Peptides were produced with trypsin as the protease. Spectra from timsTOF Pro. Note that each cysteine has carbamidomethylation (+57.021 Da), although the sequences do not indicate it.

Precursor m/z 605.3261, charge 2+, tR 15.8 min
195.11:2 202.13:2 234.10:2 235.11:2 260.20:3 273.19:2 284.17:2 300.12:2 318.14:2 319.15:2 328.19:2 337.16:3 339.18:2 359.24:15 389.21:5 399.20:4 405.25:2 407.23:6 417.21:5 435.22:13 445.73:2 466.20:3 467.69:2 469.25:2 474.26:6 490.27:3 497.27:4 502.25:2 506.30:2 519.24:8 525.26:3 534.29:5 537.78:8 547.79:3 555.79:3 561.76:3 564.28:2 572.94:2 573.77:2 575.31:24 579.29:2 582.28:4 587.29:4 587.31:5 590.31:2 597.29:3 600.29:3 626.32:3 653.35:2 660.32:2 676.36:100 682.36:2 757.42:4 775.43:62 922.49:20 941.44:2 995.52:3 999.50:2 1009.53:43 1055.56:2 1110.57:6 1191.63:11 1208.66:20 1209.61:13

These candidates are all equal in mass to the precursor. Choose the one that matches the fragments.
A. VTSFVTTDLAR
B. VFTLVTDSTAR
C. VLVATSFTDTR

Candidate A, VTSFVTTDLAR. Matches among the b and y ions: 11 for A, 2 for B and 2 for C.

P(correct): 99%
Labelled peaks: int. SF = 235.11, y3 = 359.24, a4 = 407.23, b4-18 = 417.21, b4 = 435.22, y4 = 474.26, b5 = 534.29, y10(2+) = 555.79, y5 = 575.31, y6 = 676.36, y7-18 = 757.42, y7 = 775.43, y8 = 922.49, y9 = 1009.53, y10 = 1110.57